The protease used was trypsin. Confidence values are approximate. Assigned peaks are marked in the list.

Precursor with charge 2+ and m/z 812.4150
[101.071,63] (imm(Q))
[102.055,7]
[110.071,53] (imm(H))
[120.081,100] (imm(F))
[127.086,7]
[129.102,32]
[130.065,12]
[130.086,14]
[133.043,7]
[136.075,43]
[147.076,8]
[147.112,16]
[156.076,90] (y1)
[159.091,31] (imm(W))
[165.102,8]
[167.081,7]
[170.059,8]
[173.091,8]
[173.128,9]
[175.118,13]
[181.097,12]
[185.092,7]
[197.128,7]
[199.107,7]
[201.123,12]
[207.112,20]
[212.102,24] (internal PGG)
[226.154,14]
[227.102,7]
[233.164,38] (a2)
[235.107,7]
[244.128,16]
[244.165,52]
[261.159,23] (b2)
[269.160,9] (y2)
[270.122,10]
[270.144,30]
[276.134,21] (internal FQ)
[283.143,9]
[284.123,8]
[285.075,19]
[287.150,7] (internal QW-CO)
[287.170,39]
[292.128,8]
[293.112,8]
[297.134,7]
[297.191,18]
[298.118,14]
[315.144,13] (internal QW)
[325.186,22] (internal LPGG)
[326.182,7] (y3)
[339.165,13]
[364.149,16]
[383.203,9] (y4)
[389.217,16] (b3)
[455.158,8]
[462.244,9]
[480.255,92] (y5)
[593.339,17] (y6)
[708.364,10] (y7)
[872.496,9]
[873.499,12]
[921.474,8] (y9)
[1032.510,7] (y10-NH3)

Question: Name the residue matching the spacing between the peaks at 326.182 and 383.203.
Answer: The match is glycine (G): gap 57.021, residue mass 57.021.

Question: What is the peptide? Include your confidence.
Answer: IFQWQNVDLPGGLH (99%)